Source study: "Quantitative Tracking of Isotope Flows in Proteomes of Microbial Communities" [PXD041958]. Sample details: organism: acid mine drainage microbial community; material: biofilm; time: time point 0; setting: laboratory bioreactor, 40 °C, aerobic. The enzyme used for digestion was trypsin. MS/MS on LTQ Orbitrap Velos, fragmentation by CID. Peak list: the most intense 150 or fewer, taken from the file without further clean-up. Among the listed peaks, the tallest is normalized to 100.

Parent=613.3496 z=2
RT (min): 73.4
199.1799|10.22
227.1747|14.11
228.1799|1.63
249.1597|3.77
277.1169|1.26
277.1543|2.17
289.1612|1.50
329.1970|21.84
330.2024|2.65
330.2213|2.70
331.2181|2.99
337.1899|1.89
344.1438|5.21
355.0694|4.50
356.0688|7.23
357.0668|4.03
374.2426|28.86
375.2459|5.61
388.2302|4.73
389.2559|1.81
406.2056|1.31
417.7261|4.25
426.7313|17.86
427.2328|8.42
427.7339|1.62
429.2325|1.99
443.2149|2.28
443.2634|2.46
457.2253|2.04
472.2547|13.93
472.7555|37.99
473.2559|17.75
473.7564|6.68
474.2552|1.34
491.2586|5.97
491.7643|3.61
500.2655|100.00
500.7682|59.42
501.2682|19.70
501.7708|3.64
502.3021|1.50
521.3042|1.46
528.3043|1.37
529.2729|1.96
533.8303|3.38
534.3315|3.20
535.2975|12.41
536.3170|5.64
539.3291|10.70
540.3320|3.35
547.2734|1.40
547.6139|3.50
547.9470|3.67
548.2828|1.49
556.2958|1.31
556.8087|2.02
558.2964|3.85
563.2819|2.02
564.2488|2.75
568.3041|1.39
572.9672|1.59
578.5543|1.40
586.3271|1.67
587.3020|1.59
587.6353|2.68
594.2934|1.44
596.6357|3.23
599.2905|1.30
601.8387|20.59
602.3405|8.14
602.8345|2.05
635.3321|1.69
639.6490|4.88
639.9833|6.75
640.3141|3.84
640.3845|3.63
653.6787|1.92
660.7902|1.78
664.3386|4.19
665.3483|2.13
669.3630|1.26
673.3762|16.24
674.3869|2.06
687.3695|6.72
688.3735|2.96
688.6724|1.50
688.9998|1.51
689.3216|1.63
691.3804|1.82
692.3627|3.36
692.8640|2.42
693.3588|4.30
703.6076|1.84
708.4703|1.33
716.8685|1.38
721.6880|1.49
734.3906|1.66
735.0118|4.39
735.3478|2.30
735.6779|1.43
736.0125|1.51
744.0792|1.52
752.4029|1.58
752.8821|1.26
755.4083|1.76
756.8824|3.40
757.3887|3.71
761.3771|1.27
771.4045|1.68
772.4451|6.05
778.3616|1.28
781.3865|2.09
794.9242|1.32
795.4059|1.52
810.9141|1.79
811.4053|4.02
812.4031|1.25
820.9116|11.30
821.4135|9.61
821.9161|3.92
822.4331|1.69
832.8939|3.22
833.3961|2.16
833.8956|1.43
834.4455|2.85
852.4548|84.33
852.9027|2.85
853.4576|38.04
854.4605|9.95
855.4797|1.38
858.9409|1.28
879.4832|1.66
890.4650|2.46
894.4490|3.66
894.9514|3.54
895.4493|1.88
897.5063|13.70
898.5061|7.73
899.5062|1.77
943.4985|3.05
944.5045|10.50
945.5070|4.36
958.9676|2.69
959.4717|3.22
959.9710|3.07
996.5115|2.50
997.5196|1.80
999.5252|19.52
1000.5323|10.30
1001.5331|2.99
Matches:
#1 ILFPDTPIPGR (prob. 99%)
Chemical formula: C58H92N14O15
Monoisotopic mass: 1224.6867 Da
Error: -1.6 ppm
Share of listed intensity explained: 53%
Bond coverage: 7 of 10
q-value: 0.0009
Observed mass: 1224.685 Da
Residues the ladder does not order: P7-I8, P9-R11
Fragment annotation: 199.1799 (a2), 227.1747 (b2), 228.1799 (b2 iso1), 374.2426 (b3), 375.2459 (b3 iso1), 417.7261 (y8-H2O^2), 426.7313 (y8^2), 427.2328 (y8^2 iso1), 427.7339 (y8^2 iso2), 491.2586 (y9-H2O^2), 491.7643 (y9-H2O^2 iso1), 500.2655 (y9^2), 500.7682 (y9^2 iso1), 501.2682 (y9^2 iso2), 501.7708 (y9^2 iso3), 539.3291 (y5), 540.3320 (y5 iso1), 556.8087 (y10^2), 586.3271 (b5), 669.3630 (b6-H2O), 687.3695 (b6), 688.3735 (b6 iso1), 755.4083 (y7), 834.4455 (y8-H2O), 852.4548 (y8), 853.4576 (y8 iso1), 854.4605 (y8 iso2), 897.5063 (b8), 898.5061 (b8 iso1), 899.5062 (b8 iso2), 999.5252 (y9), 1000.5323 (y9 iso1), 1001.5331 (y9 iso2)